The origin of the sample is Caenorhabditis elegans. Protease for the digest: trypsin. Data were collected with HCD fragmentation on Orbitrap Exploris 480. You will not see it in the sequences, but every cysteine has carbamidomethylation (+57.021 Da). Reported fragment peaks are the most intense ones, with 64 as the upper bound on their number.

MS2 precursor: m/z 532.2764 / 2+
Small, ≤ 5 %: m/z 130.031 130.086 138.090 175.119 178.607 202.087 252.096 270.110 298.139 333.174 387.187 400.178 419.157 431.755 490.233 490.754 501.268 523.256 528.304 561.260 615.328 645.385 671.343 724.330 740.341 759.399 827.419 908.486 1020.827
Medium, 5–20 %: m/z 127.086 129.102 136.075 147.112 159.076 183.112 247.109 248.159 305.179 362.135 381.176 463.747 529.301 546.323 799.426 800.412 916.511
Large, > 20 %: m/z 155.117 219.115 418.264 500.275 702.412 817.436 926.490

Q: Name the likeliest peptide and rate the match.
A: M(ox)VDGVQLGTK
Est. probability: 99%

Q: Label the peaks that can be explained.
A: 147.112 [y1], 248.159 [y2], 305.179 [y3], 418.264 [y4], 546.323 [y5], 645.385 [y6], 702.412 [y7], 817.436 [y8], 916.511 [y9], 247.109 [b2], 362.135 [b3], 419.157 [b4], 129.102 [y1-H2O], 130.086 [y1-NH3], 528.304 [y5-H2O], 529.301 [y5-NH3], 799.426 [y8-H2O], 800.412 [y8-NH3], 183.112 [b2-CH4SO], 298.139 [b3-CH4SO], 219.115 [a2], 500.275 [precursor-CH4SO^2], 159.076 [GT internal], 400.178 [DGVQ internal]

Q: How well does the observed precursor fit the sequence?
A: Compared with the calculated m/z (532.2762), the error amounts to +0.3 ppm.

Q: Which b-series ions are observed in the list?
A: b2, b3 and b4.